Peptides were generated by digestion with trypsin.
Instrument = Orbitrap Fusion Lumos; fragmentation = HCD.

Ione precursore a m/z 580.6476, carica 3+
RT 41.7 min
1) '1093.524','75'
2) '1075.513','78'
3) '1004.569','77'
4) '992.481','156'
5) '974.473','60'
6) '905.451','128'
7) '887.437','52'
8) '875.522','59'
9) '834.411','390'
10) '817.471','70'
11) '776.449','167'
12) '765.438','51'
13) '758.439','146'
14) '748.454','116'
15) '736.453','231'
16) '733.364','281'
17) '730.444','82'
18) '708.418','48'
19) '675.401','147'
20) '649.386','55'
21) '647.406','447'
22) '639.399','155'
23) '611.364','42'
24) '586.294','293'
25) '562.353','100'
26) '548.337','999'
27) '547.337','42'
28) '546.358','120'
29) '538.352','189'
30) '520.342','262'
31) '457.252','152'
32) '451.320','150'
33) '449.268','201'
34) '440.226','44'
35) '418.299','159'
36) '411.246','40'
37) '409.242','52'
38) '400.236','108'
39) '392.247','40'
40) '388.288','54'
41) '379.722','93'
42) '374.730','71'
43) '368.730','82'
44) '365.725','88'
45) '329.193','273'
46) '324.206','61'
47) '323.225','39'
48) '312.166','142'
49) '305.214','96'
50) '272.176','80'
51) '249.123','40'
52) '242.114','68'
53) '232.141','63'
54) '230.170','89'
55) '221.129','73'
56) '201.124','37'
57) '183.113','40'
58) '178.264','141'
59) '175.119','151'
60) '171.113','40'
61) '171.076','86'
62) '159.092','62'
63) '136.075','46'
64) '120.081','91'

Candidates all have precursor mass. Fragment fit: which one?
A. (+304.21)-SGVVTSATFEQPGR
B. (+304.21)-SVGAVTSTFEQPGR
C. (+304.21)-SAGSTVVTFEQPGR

The answer is A. Ion matches (b and y): 15 for A, 9 for B and 8 for C.

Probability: 99%
Matched peaks: {"548.337": "b3", "647.406": "b4", "834.411": "y7", "586.294": "y5", "733.364": "y6", "329.193": "y3", "520.342": "a3", "449.268": "b2", "992.481": "y9", "457.252": "y4", "175.119": "y1", "312.166": "y3-NH3", "905.451": "y8", "748.454": "b5", "305.214": "tag ion", "120.081": "imm(F)", "730.444": "b5-H2O", "1075.513": "y10-H2O", "1093.524": "y10", "221.129": "internal-TF-CO", "817.471": "b6-H2O", "232.141": "y2", "974.473": "y9-H2O", "887.437": "y8-H2O", "440.226": "y4-NH3", "183.113": "internal-VT-H2O", "392.247": "b1", "249.123": "internal-TF", "201.124": "internal-VT"}